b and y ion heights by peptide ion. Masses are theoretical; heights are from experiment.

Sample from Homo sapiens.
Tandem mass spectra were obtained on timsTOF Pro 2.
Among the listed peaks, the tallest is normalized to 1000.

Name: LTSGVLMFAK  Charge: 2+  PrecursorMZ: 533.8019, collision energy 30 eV
    (365.218, 558) = y3
    (458.261, 314) = b5
    (496.259, 732) = y4
    (571.345, 640) = b6
    (609.343, 988) = y5
    (708.411, 465) = y6
    (765.433, 1000) = y7
    (852.465, 791) = y8
    (953.512, 709) = y9

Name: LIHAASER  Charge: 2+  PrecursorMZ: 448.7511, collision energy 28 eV
    (364.234, 93) = b3
    (391.194, 186) = y3
    (462.231, 413) = y4
    (533.268, 1000) = y5
    (593.341, 230) = b6
    (670.327, 613) = y6
    (722.383, 104) = b7
    (783.411, 160) = y7

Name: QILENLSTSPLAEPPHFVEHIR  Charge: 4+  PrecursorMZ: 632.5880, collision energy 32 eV
    (242.150, 192) = b2
    (355.234, 263) = b3
    (425.262, 263) = y3
    (469.254, 269) = y7++
    (484.277, 417) = b4
    (517.780, 378) = y8++
    (554.305, 628) = y4
    (566.307, 1000) = y9++
    (598.320, 327) = b5
    (630.828, 179) = y10++
    (653.373, 423) = y5
    (666.346, 455) = y11++
    (711.404, 436) = b6
    (722.888, 468) = y12++
    (771.415, 429) = y13++
    (798.436, 77) = b7
    (800.441, 218) = y6
    (814.931, 231) = y14++
    (864.452, 199) = b16++
    (865.455, 359) = y15++
    (908.971, 179) = y16++
    (937.500, 70) = y7
    (1034.553, 301) = y8
    (1131.606, 314) = y9

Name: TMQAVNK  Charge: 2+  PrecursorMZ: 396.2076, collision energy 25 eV
    (261.156, 597) = y2
    (360.224, 858) = y3
    (361.154, 336) = b3
    (431.261, 716) = y4
    (432.191, 239) = b4
    (559.320, 1000) = y5
    (690.360, 657) = y6

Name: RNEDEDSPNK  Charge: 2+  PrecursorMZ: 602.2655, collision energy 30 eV
    (271.151, 216) = b2
    (358.208, 225) = y3
    (445.241, 510) = y4
    (515.221, 255) = b4
    (560.267, 422) = y5
    (644.263, 255) = b5
    (689.310, 235) = y6
    (759.290, 1000) = b6
    (846.322, 471) = b7
    (1057.418, 265) = b9

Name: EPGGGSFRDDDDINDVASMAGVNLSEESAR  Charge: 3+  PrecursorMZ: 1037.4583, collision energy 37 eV
    (462.231, 277) = y4
    (566.783, 1000) = y11++
    (591.273, 542) = y5
    (632.304, 301) = y12++
    (678.305, 361) = y6
    (845.353, 313) = b16++
    (880.872, 289) = b17++
    (905.432, 145) = y8
    (924.388, 446) = b18++
    (989.908, 482) = b19++
    (1004.501, 361) = y9
    (1025.426, 120) = b20++
    (1103.471, 542) = b22++
    (1132.559, 241) = y11
    (1260.551, 590) = b25++

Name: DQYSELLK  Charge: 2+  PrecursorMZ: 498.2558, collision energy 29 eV
    (244.093, 575) = b2
    (373.281, 288) = y3
    (407.156, 849) = b3
    (502.324, 548) = y4
    (589.356, 1000) = y5
    (752.419, 658) = y6

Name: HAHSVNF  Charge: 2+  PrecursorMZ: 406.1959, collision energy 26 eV
    (209.103, 223) = b2
    (280.129, 186) = y2
    (346.162, 401) = b3
    (433.194, 1000) = b4
    (532.263, 161) = b5
    (603.289, 190) = y5
    (646.306, 41) = b6
    (674.326, 54) = y6

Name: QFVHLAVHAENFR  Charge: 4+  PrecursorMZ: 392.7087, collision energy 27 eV
    (322.187, 329) = y2
    (387.188, 294) = y6++
    (436.230, 1000) = y3
    (436.722, 400) = y7++
    (472.241, 259) = y8++
    (565.273, 506) = y4
    (636.310, 118) = y5
    (773.369, 494) = y6
    (943.474, 318) = y8
    (1056.558, 306) = y9